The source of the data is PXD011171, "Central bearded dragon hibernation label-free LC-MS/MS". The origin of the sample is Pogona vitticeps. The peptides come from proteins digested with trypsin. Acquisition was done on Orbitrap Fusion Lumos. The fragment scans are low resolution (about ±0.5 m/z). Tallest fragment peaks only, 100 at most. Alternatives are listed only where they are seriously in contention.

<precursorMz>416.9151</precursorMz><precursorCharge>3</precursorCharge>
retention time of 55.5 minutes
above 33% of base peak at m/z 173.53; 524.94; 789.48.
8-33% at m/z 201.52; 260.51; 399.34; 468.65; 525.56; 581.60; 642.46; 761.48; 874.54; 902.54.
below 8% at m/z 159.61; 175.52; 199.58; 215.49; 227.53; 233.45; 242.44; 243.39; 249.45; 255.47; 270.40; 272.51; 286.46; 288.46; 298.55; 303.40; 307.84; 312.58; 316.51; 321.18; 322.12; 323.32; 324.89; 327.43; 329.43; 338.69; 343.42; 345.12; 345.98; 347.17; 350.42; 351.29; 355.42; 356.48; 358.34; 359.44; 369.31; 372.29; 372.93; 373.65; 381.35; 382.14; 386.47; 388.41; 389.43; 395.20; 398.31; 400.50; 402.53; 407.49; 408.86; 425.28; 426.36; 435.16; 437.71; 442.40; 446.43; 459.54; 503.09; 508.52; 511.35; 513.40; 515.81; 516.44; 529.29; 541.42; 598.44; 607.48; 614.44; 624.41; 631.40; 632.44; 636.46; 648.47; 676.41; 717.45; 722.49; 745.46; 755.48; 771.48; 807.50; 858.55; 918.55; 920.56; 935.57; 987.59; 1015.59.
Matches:
#1 SLLGRDVTFLK, 0.99
Calculated monoisotopic mass: 1247.7238 Da; Mass error: -0.2 ppm; Bonds covered: 7 of 10; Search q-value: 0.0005; From protein: Phosphoglycerate kinase (PGK1, A0A6J0SUG5); Observed mass: 1247.723 Da
Matched peaks:
173.53,a(2)+
201.52,b(2)+
242.44,y(2)-H2O+
260.51,y(2)+
407.49,y(3)+
468.65,y(8)++
508.52,y(4)+
524.94,y(9)++
581.60,y(10)++
607.48,y(5)+
642.46,b(6)+